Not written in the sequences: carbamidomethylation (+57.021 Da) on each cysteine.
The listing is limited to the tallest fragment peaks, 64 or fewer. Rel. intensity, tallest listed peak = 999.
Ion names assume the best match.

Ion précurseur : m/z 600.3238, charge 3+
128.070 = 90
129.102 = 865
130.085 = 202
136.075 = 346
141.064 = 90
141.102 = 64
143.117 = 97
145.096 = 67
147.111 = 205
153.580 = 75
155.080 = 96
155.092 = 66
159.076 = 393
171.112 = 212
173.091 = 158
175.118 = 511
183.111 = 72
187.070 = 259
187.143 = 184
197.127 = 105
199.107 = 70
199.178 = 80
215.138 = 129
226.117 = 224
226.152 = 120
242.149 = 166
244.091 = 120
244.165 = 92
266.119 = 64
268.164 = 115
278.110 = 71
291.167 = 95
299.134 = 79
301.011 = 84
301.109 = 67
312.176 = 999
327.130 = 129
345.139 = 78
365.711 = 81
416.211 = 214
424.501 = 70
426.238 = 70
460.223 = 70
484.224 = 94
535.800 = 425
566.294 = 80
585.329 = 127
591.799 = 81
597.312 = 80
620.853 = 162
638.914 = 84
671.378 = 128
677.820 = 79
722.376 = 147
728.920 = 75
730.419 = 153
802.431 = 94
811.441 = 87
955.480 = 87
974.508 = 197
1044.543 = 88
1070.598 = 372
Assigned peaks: 129.102 (y1-H2O); 130.085 (y1-NH3); 147.111 (y1); 159.076 (a2); 187.070 (b2); 244.091 (b3); 268.164 (AVP internal); 291.167 (y3); 327.130 (b4-H2O); 345.139 (b4); 535.800 (y10(2+)); 585.329 (y11(2+)); 620.853 (y12(2+)); 671.378 (y13(2+)); 1070.598 (y10)
Leading candidate: DAGTLTAVPQRPTLSGSK
Conf.: 99%
Other possibilities: none close
Molecular formula: C76H131N23O27 | Calculated monoisotopic mass: 1797.9585 Da | Mass error: -4.9 ppm | Matched intensity: 36% | Cleavages seen: 9 of 17 | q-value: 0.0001 | From protein: Oxygen sensor histidine kinase NreB (NITMOv2_2552, A0A0K2GDD9) | Position in protein: 507-524

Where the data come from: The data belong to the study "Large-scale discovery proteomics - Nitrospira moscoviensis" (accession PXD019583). Sample source (organism): Nitrospira moscoviensis. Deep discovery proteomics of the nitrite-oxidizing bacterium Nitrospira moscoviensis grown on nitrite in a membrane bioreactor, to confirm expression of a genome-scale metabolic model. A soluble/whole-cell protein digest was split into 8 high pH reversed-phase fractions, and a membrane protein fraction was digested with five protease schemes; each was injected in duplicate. Sample details: run type: fraction series; strain: M-1; genome: NZ_CP011801.1; material: cells; medium: NOB mineral salts medium with nitrite; setting: membrane bioreactor, steady state; extract: soluble protein fraction, high pH reversed-phase fractionated; fraction: high pH fraction 4. The digest was prepared with trypsin. Acquisition instrument: Q Exactive.